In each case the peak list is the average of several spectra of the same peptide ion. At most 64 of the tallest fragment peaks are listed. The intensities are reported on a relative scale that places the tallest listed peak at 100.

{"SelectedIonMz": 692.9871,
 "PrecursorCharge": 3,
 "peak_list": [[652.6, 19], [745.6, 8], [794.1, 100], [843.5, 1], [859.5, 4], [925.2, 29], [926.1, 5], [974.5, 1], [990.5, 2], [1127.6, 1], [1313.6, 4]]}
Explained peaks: 652.6 [y12++]; 745.6 [y14++]; 794.1 [y15++]; 859.5 [y8]; 925.2 [y17++]; 974.5 [y9]
Sequence: VEFDPADLTDDGRGEGEVR (0.90)
Mods: none
Molecular formula: C86H133N25O35
Matched intensity: 92%
Cleavages seen: 6 of 18
Stretches of unproven order: V1-E2, F3-D4, A6-D7, L8-D10, G12-R19

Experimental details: Organism(s): Zea mays. Spectra were acquired by HCD fragmentation. Fragment tolerance: 0.5 m/z.